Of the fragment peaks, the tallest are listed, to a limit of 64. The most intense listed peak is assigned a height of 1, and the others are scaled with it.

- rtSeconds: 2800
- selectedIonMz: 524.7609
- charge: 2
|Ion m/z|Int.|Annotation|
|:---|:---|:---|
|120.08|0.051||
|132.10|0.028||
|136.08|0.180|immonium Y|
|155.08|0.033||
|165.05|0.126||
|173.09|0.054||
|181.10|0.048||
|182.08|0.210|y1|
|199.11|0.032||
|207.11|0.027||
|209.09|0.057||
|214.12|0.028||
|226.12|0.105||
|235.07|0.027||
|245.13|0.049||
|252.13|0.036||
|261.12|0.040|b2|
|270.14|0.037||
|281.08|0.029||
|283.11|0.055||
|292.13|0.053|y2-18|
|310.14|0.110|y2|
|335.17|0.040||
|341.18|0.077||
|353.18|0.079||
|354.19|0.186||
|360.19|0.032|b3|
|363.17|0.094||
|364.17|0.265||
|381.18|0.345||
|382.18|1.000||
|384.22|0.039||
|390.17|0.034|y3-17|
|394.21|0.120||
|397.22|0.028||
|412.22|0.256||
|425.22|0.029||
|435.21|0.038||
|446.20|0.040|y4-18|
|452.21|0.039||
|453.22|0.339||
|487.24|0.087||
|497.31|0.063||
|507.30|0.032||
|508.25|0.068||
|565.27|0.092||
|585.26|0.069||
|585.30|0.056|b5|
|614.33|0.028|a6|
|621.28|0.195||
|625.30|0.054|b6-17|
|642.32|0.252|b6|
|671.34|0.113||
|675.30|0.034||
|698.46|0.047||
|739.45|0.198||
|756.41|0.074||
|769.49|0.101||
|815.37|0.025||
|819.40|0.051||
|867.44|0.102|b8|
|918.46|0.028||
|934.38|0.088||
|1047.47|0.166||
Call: YPVPQGPQY [0.99]
Modifications: none; Elemental formula: C50H69N11O14; Error: +4.5 ppm; Bonds covered: 6 of 8; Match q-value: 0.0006; Species: Homo sapiens; Observed mass: 1047.507 Da; Order not shown by the fragments: Y1-P2, P4-Q5

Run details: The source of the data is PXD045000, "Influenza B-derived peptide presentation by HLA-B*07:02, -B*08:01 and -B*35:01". Species of origin: Homo sapiens. Sample conditions: strain: C1R.B*35:01; material: B-lymphoblastoid cells; genotype: transfected with HLA-B*35:01; treatment: uninfected; extract: HLA class I peptides immunopurified with W6/32 antibody; fraction: pool 3. Protease digestion: not performed. Acquired on Q Exactive.